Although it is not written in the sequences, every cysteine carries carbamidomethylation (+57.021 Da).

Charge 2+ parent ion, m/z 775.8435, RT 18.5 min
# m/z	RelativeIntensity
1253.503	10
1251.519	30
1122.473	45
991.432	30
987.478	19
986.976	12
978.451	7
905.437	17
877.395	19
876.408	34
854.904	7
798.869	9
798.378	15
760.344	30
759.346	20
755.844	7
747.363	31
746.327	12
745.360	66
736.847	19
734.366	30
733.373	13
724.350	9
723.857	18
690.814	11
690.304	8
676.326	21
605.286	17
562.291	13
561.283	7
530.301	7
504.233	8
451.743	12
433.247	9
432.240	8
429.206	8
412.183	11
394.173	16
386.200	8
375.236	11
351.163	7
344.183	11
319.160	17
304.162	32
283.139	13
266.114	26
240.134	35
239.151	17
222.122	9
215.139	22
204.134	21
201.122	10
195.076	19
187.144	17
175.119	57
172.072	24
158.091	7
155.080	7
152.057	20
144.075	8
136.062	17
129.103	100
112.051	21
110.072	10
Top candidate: [Carbamyl]-QKEMDEAATAEER
Reliability: 99%
Modifications: carbamylation on the N-terminus
Molecular formula: C60H99N19O27S
Monoisotopic mass: 1549.6679 Da
From protein: Eukaryotic translation initiation factor 4 gamma 1 (EIF4G1, Q04637)
Protein positions: 865-877
Residues whose order the peaks leave open: T9-E11
Labelled peaks:
144.075  a(1)
158.091  y(1)-NH3
172.072  b(1)
175.119  y(1)
283.139  b(2)-NH3
304.162  y(2)
412.183  b(3)-NH3
429.206  b(3)
605.286  y(5)
676.326  y(6)
690.304  y(12)(2+)
747.363  y(7)
876.408  y(8)
991.432  y(9)
1122.473  y(10)
1251.519  y(11)

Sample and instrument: Origin (species): Homo sapiens. Protease used: trypsin. Fragmentation method: HCD.